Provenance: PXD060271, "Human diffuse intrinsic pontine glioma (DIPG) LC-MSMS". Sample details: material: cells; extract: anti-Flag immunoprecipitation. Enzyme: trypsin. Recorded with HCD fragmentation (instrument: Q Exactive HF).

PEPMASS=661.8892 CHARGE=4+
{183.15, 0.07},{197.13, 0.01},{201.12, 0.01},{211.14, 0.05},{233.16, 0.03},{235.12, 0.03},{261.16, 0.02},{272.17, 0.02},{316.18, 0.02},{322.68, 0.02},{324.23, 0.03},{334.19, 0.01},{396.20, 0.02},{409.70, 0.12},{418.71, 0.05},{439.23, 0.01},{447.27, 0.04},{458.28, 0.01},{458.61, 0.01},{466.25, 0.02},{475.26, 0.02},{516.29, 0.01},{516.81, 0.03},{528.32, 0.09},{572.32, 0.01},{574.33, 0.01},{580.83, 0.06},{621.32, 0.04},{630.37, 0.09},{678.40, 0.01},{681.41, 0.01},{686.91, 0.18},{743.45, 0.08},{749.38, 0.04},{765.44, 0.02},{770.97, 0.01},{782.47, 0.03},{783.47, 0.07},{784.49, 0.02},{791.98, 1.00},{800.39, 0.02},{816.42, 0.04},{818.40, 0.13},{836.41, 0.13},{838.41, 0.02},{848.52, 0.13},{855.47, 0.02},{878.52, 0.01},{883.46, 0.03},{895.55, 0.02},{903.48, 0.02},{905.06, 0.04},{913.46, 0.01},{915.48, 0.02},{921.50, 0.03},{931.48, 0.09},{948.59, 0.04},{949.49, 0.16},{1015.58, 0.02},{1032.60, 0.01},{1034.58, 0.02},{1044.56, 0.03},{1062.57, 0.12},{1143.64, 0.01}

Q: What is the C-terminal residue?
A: Arginine [R].

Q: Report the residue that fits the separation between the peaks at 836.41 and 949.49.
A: Gap 113.08: leucine or isoleucine (L/I), residue mass 113.08.

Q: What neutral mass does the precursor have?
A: (m/z − 1.00728) × 4 = 2643.528 Da.

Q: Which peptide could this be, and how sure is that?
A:
* HPVLC(pam)QSLLPILVQHITGPVRPR - highly likely

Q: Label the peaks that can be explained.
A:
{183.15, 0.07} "int LP-CO",{197.13, 0.01} "int PV",{201.12, 0.01} "int SL",{211.14, 0.05} "int LP",{233.16, 0.03} "?",{235.12, 0.03} "b2",{261.16, 0.02} "?",{272.17, 0.02} "y2",{316.18, 0.02} "b3-H2O",{322.68, 0.02} "?",{324.23, 0.03} "int LLP",{334.19, 0.01} "b3",{396.20, 0.02} "?",{409.70, 0.12} "b7-H2O++",{418.71, 0.05} "b7++",{439.23, 0.01} "?",{447.27, 0.04} "b4",{458.28, 0.01} "y12+++",{458.61, 0.01} "?",{466.25, 0.02} "b8-H2O++",{475.26, 0.02} "?",{516.29, 0.01} "?",{516.81, 0.03} "y9++",{528.32, 0.09} "y14+++",{572.32, 0.01} "y10-NH3++",{574.33, 0.01} "?",{580.83, 0.06} "y10++",{621.32, 0.04} "b5",{630.37, 0.09} "y11++",{678.40, 0.01} "y12-NH3++",{681.41, 0.01} "y6",{686.91, 0.18} "y12++",{743.45, 0.08} "y13++",{749.38, 0.04} "b6",{765.44, 0.02} "y7-NH3",{770.97, 0.01} "?",{782.47, 0.03} "y7",{783.47, 0.07} "y14-NH3++",{784.49, 0.02} "?",{791.98, 1.00} "y14++",{800.39, 0.02} "?",{816.42, 0.04} "?",{818.40, 0.13} "b7-H2O",{836.41, 0.13} "b7",{838.41, 0.02} "?",{848.52, 0.13} "y15++",{855.47, 0.02} "?",{878.52, 0.01} "y8-NH3",{883.46, 0.03} "?",{895.55, 0.02} "y8",{903.48, 0.02} "?",{905.06, 0.04} "y16++",{913.46, 0.01} "?",{915.48, 0.02} "?",{921.50, 0.03} "a8",{931.48, 0.09} "b8-H2O",{948.59, 0.04} "y17++",{949.49, 0.16} "b8",{1015.58, 0.02} "y9-NH3",{1032.60, 0.01} "y9",{1034.58, 0.02} "a9",{1044.56, 0.03} "b9-H2O",{1062.57, 0.12} "b9",{1143.64, 0.01} "y10-NH3"

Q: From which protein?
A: Myb-binding protein 1A (MYBBP1A, Q9BQG0), residues 1005 to 1027.

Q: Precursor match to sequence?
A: With a calculated m/z of 661.8863, the error comes to +4.4 ppm.